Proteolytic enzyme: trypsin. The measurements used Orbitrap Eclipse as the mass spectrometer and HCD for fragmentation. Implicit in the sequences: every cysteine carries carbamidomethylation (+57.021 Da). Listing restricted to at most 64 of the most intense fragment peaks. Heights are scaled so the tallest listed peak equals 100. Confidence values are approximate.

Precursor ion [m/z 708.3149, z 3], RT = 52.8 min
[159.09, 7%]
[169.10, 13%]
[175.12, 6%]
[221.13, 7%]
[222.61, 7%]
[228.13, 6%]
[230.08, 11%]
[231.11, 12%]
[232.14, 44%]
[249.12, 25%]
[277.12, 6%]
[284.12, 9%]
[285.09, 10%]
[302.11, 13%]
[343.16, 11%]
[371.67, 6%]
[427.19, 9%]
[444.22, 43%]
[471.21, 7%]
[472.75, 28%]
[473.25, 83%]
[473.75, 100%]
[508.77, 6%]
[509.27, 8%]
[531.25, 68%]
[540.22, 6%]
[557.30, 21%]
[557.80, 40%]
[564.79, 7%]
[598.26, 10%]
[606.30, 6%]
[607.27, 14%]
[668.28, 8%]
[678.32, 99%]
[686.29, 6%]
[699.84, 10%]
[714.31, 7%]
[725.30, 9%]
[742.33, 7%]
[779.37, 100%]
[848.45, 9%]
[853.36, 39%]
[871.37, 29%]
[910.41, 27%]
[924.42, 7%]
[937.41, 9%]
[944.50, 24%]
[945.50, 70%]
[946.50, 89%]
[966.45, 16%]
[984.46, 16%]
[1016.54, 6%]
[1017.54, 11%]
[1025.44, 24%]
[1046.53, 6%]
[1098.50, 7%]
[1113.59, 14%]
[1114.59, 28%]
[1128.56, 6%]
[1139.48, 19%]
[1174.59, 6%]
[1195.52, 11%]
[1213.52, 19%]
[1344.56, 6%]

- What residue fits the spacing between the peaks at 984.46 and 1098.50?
  The residue matching the gap of 114.04 is asparagine (N), residue mass 114.04.

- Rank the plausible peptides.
  EFSGHQGQINDMTFSPDGR [99%]

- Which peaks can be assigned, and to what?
  175.12 [y1]; 222.61 [y4^2]; 228.13 [int(IN)]; 230.08 [int(ND)]; 232.14 [y2]; 249.12 [a2]; 277.12 [b2]; 343.16 [int(IND)]; 427.19 [y4-NH3]; 444.22 [y4]; 531.25 [y5]; 540.22 [b5-H2O]; 598.26 [b11-H2O^2]; 607.27 [b11^2]; 668.28 [b6-H2O]; 678.32 [y6]; 686.29 [b6]; 714.31 [b13-H2O^2]; 725.30 [b7-H2O]; 779.37 [y7]; 853.36 [b8-H2O]; 871.37 [b8]; 910.41 [y8]; 966.45 [b9-H2O]; 984.46 [b9]; 1025.44 [y9]; 1098.50 [b10]; 1139.48 [y10]; 1195.52 [b11-H2O]; 1213.52 [b11]; 1344.56 [b12]

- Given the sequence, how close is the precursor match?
  The calculated value is m/z 708.3131, and the resulting error is +2.6 ppm.

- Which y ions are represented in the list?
  y1, y2, y4, y5, y6, y7, y8, y9 and y10.

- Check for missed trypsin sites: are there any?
  No missed sites.